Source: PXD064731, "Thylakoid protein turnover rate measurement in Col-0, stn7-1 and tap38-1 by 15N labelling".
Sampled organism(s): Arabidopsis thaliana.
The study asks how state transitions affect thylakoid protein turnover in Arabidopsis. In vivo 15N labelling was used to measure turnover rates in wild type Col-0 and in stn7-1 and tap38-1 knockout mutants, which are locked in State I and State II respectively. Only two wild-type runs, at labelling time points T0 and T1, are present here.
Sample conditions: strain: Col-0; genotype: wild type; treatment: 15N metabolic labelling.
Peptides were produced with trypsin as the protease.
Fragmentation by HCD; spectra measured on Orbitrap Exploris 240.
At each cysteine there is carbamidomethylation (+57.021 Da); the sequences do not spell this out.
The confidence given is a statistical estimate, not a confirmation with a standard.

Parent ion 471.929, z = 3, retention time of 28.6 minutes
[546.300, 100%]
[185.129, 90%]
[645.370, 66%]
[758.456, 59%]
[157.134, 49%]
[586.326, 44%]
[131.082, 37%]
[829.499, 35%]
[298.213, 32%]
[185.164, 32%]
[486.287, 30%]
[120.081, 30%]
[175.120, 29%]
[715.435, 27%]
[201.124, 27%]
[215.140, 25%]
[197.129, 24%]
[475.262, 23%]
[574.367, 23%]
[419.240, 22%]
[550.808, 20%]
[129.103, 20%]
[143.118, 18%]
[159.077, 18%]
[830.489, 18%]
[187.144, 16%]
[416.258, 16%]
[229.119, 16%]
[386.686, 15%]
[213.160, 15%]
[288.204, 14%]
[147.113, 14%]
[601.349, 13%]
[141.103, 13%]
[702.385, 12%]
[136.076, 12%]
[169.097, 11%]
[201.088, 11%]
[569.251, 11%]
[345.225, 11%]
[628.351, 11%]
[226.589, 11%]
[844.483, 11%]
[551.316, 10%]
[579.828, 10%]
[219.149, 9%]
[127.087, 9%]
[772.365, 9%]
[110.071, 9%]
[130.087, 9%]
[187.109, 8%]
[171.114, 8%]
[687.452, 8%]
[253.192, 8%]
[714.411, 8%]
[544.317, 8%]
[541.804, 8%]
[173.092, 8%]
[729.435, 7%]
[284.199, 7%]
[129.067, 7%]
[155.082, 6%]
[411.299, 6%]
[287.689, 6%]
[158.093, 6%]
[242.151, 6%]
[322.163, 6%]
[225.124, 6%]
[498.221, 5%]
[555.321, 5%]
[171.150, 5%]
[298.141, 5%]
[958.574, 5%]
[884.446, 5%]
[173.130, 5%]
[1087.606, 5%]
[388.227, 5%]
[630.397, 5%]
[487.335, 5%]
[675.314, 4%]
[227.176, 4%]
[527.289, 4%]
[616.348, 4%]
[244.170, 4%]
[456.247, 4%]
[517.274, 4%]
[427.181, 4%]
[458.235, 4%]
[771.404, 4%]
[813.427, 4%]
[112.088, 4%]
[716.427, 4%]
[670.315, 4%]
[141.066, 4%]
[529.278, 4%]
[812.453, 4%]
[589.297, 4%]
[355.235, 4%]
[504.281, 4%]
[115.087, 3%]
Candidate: ELAETRPLSELR (probable, 90%)
PTMs: none | Formula: C60H104N18O21 | Calculated monoisotopic mass: 1412.7623 Da | Backbone bonds with an ion: 7 of 11 | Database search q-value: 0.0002
Ion assignments: imm R-NH3 at 112.088; y1-NH3+ at 158.093; y1+ at 175.120; a2+ at 215.140; b2-H2O+ at 225.124; y2+ at 288.204; y8++ at 486.287; y4+ at 504.281; y9-H2O++ at 541.804; y9++ at 550.808; y10++ at 586.326; y6+ at 714.411